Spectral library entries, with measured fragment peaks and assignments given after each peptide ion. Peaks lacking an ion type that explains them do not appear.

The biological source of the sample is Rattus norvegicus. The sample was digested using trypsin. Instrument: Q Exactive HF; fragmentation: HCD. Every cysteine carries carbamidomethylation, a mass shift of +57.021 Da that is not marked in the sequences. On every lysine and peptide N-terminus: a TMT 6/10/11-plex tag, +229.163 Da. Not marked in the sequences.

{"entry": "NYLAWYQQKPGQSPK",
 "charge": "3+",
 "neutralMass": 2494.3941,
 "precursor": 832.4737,
 "peak_list": [[136.076, 94, "imm Y"], [230.171, 953, "cleaved tag"], [344.216, 178, "b(1)+"], [376.276, 492, "y(1)+"], [473.329, 470, "y(2)+"], [507.276, 211, "b(2)+"], [560.360, 190, "y(3)+"], [600.382, 181, "y(7)++"], [620.363, 255, "b(3)+"], [664.413, 125, "y(8)++"], [691.400, 366, "b(4)+"], [728.437, 93, "y(9)++"], [745.440, 101, "y(5)+"], [809.968, 135, "y(10)++"], [826.470, 120, "prec-H2O+++"], [826.802, 395, "prec-NH3+++"], [827.464, 1000, "b(9)++"], [842.495, 964, "y(6)+"], [877.478, 190, "b(5)+"], [903.002, 128, "y(11)++"], [938.531, 228, "y(12)++"], [968.539, 99, "b(12)++"], [995.071, 103, "y(13)++"], [1012.040, 122, "b(13)++"], [1040.547, 108, "b(6)+"], [1168.605, 98, "b(7)+"], [1296.675, 96, "b(8)+"]]}
Reliability: 99%